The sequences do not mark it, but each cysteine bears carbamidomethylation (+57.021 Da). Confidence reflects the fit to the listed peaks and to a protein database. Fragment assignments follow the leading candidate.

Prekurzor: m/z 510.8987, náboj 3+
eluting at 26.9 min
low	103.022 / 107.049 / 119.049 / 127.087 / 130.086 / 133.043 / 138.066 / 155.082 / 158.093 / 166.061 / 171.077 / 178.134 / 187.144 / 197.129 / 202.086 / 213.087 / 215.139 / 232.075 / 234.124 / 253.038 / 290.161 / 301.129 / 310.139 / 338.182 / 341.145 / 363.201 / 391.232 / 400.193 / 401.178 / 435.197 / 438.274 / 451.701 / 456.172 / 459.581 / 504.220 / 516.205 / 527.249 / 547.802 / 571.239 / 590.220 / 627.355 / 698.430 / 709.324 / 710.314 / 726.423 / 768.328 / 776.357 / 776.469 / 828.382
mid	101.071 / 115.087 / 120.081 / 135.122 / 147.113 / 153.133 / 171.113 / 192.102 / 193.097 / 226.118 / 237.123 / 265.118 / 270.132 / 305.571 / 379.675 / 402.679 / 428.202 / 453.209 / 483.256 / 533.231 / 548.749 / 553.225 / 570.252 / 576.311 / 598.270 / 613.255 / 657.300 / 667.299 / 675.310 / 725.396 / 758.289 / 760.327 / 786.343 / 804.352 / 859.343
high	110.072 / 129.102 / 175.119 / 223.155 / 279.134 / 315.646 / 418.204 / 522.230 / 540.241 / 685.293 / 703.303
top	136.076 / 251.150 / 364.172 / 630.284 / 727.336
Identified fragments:
Q immonium: 101.071
H immonium: 110.072
Y immonium: 136.076
y1-NH3: 158.093
y1: 175.119
int(PD): 213.087
a2: 223.155
int(YT-CO): 237.123
b2: 251.150
int(YT): 265.118
int(PPD): 310.139
y5++: 315.646
b3: 338.182
int(PDQ): 341.145
y6++: 364.172
y3-H2O: 400.193
y3-NH3: 401.178
b7++: 402.679
y3: 418.204
b4-H2O: 435.197
b4: 453.209
int(PDQD): 456.172
y4-NH3: 516.205
b5-H2O: 522.230
y4: 533.231
b5: 540.241
int(PPDQD): 553.225
y5-NH3: 613.255
y5: 630.284
a6: 675.310
b6-H2O: 685.293
b6: 703.303
y6-H2O: 709.324
y6-NH3: 710.314
y6: 727.336
a7: 776.357
b7-H2O: 786.343
b7: 804.352
y7: 828.382
Best candidate: HLSDSYTPPDQDR
Confidence in the match: 0.99
Alternatives: none
PTMs: none
Chemical formula: C64H95N19O25
Calculated mass: 1529.6746 Da
Mass error: -0.2 ppm
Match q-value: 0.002
Protein match: Hyaluronan and proteoglycan link protein 1 (Hapln1, Q9QUP5)
Taxon: Mus musculus
Observed mass: 1529.674 Da
Peptide ends: one end was not made by the enzyme
Stretches of unproven order: H1-L2, Q11-D12

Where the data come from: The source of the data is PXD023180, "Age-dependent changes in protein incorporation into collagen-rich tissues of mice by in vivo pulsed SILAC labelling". Taxon: Mus musculus. Conditions of this sample: treatment: pulsed SILAC heavy lysine diet. enzyme=trypsin. Frag. method: HCD.